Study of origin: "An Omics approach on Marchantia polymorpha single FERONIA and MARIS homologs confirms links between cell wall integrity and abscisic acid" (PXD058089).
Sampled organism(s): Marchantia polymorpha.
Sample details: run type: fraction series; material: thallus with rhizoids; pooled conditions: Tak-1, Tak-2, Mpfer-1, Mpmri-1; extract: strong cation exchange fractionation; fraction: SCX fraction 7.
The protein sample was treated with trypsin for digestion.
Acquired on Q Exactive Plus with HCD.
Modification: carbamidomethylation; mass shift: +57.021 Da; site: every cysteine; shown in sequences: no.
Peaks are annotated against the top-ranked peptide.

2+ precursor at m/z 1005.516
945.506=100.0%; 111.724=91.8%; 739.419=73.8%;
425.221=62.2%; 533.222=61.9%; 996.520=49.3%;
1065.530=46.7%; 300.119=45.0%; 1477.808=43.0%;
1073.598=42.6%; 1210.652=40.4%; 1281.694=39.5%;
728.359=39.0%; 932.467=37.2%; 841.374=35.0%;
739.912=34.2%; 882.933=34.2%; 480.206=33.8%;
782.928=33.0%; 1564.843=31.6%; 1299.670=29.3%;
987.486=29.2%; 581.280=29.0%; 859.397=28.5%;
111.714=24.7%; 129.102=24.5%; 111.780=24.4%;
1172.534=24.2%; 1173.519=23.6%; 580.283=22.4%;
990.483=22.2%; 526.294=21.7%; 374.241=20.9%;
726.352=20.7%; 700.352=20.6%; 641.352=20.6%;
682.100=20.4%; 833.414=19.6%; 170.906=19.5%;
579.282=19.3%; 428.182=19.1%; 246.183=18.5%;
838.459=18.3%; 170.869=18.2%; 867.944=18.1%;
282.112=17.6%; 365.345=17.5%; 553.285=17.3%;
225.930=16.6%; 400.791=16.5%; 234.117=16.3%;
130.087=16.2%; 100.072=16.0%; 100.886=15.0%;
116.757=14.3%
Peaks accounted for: 246.183 [y2 +VK] | 374.241 [y3 +Q] | 945.506 [y8] | 1073.598 [y9 +K] | 1210.652 [y10 +H] | 1281.694 [y11 +A] | 641.352 [y11 2+] | 1477.808 [y13 +PV] | 739.419 [y13 2+] | 1564.843 [y14 +S] | 782.928 [y14 2+] | 533.222 [b5] | 1065.530 [b10] | 882.933 [b16 2+] | 932.467 [b17 2+ +V] | 129.102 [y1-H2O] | 130.087 [y1-NH3] | 838.459 [y15-NH3 2+] | 300.119 [b3-H2O] | 428.182 [b4-H2O] | 996.520 [p-H2O 2+]
First choice: [Acetyl]-SSTQSPVAHKPTIMEQVK
Conf.: secure, 99%
Modified residues: acetylation on the N-terminus
Formula: C86H144N24O29S
Calculated monoisotopic mass: 2009.0252 Da
Matched intensity: 48%
Backbone bonds with an ion: 9 of 17
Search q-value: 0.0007
Precursor neutral mass: 2009.017 Da
Residues whose order the peaks leave open: S1-Q4, P6-V7, P11-E15